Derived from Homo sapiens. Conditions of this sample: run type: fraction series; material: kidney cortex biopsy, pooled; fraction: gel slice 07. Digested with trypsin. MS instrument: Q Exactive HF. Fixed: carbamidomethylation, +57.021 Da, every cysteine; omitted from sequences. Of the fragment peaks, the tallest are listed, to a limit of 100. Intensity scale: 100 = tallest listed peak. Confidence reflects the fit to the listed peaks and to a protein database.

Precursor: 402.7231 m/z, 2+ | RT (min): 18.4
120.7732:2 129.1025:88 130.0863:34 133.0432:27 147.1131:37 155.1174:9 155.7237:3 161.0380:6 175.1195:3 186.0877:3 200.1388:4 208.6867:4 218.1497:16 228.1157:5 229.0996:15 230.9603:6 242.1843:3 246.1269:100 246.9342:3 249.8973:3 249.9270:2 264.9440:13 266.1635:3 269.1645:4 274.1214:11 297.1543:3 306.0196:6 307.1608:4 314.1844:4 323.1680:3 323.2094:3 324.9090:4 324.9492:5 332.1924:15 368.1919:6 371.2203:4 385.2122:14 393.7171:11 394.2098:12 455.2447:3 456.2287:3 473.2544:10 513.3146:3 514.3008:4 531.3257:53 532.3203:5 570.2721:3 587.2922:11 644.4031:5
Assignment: CLKANAK
How sure: 99%
PTMs: only the fixed ones
Mass error: -0.9 ppm
Cleavages seen: 5 of 6
Protein: Integrin beta-1 (ITGB1, P05556)
Position in protein: 27-33
Organism: Homo sapiens
Measured neutral mass: 803.432 Da
Stretches of unproven order: K3-A4
What each peak is: y1-H2O = 129.1025, y1-NH3 = 130.0863, a1 = 133.0432, y1 = 147.1131, AN internal = 186.0877, y2-H2O = 200.1388, y2 = 218.1497, LK internal = 242.1843, a2 = 246.1269, y5^2+ = 266.1635, b2 = 274.1214, y3-H2O = 314.1844, y3 = 332.1924, p-H2O^2+ = 393.7171, p-NH3^2+ = 394.2098, b4-H2O = 455.2447, b4-NH3 = 456.2287, b4 = 473.2544, y5-NH3 = 514.3008, y5 = 531.3257, b5-NH3 = 570.2721, b5 = 587.2922, y6 = 644.4031